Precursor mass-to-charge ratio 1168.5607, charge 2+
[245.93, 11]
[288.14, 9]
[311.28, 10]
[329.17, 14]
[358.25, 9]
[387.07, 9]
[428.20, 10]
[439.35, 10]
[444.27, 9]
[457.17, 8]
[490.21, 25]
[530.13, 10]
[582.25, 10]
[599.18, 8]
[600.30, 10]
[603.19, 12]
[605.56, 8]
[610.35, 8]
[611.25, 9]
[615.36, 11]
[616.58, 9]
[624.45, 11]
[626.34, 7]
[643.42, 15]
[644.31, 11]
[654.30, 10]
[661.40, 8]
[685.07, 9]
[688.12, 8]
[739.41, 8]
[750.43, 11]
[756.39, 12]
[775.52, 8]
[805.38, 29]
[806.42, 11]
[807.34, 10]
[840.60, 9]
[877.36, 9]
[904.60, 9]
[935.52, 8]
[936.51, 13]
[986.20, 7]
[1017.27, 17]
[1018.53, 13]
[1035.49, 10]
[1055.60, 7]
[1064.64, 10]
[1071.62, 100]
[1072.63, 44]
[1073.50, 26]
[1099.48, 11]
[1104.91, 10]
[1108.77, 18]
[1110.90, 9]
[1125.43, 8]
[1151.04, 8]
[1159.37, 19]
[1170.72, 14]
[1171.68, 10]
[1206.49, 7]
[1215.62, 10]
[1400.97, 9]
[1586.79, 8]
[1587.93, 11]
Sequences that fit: {"NMEDLFGEVMVPTEEVVEIR": "high"}
Mods: none; Calculated mass: 2335.1076 Da; Error: -0.3 ppm; Share of listed intensity explained: 38%; Bonds covered: 10 of 19; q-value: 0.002; Peptide ends: one end was not made by the enzyme; Stretches of unproven order: N1-M2, E3-D4, G7-E8, P12-E15, V16-E18, I19-R20
Fragment annotation:
mz,ion
288.14,y(2) +IR
615.36,y(5) +VVE
1071.62,y(9)
1170.72,y(10) +V
1400.97,y(12) +VM
1586.79,y(14) +GE
245.93,b(2) +NM
490.21,b(4) +ED
603.19,b(5) +L
750.43,b(6) +F
936.51,b(8) +GE
1035.49,b(9) +V
358.25,b(3)-NH3
1018.53,b(9)-NH3
1072.63,y(9) iso1
1171.68,y(10) iso1

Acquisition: Proteins were subjected to digestion with trypsin. Acquisition: HCD on Orbitrap Fusion. The fragment scans are low resolution (about ±0.5 m/z).